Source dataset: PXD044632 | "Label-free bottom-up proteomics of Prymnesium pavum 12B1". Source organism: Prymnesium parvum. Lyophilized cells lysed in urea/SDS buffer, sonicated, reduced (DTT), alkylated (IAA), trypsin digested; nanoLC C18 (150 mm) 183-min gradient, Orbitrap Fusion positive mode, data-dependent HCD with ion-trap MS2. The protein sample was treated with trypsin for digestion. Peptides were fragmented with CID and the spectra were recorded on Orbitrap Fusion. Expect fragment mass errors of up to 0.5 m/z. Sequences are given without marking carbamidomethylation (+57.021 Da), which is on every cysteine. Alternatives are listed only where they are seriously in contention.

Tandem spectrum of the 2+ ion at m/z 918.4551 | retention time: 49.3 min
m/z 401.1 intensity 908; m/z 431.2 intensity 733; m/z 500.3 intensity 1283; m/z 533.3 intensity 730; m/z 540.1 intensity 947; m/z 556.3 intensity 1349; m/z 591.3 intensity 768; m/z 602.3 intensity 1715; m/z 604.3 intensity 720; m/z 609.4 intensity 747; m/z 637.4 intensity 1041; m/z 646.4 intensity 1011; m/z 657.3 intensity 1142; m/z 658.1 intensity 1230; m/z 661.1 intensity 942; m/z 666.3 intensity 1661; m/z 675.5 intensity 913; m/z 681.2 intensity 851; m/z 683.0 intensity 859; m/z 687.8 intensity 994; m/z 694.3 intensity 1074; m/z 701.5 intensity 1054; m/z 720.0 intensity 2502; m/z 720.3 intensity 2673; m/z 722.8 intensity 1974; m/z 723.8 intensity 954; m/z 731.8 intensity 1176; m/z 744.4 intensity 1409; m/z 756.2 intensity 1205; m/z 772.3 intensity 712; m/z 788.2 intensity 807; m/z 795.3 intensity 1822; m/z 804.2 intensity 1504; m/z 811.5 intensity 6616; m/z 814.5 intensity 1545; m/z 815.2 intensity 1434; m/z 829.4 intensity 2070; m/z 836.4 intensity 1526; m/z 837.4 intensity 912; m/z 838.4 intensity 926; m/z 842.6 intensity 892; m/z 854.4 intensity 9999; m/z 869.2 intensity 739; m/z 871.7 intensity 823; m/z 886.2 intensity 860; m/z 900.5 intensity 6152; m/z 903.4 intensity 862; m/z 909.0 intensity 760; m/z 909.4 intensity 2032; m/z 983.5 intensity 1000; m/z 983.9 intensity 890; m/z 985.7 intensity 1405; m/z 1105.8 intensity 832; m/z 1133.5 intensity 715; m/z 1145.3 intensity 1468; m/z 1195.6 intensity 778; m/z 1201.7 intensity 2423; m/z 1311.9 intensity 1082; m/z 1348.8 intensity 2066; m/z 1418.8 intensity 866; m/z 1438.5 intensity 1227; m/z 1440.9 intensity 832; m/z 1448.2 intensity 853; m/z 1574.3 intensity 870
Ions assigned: 431.2 y4; 602.3 y6; 701.5 y7; 814.5 y8; 1201.7 y12; 869.2 y16++; 1348.8 b12; 909.4 precursor-H2O++
Top hit: VEYDKGQSDIVNGGNIK
Confidence: 0.99
Modified residues: none
Elemental formula: C78H126N22O29
Calculated mass: 1834.9061 Da
Mass error: -5.7 ppm
Matched intensity: 13%
Backbone bonds with an ion: 7 of 16
Protein: Uncharacterized protein (AB1Y20_001273, A0AB34KD37)
Position in protein: 52-68
Organism: Prymnesium parvum
Neutral mass: 1834.896 Da